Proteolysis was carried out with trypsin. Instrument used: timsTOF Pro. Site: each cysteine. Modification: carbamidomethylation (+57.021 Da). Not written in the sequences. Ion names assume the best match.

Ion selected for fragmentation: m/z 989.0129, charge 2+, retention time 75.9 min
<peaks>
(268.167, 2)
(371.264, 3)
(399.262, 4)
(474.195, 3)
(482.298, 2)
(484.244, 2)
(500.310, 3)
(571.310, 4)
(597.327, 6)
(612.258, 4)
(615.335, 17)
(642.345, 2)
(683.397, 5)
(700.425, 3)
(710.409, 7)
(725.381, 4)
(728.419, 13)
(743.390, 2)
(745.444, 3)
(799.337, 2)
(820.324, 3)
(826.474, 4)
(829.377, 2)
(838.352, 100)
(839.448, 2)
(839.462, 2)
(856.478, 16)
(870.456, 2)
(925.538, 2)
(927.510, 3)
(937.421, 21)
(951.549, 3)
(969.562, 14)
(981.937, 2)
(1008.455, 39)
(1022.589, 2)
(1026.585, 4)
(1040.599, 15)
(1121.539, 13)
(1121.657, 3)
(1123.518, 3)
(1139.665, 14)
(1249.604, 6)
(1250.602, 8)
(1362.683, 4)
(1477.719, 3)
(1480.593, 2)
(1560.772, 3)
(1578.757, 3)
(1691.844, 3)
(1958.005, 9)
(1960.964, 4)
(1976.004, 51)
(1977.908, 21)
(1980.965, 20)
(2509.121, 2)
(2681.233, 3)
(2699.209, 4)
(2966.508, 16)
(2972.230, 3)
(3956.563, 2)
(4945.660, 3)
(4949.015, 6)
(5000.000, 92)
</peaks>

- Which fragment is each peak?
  [(268.167, "b3-H2O"), (371.264, "a4"), (399.262, "b4"), (482.298, "b5-H2O"), (500.310, "b5"), (597.327, "b6-H2O"), (612.258, "y5"), (615.335, "b6"), (700.425, "a7"), (710.409, "b7-H2O"), (728.419, "b7"), (838.352, "y7"), (839.448, "b8-NH3"), (856.478, "b8"), (937.421, "y8"), (951.549, "b9-H2O"), (969.562, "b9"), (1008.455, "y9"), (1022.589, "b10-H2O"), (1040.599, "b10"), (1121.539, "y10"), (1121.657, "b11-H2O"), (1139.665, "b11"), (1249.604, "y11"), (1250.602, "y11 isotope"), (1362.683, "y12"), (1477.719, "y13"), (1578.757, "y14"), (1691.844, "y15")]

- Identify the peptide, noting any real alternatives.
  LTALTDIQIAVPEGCYGR, 0.99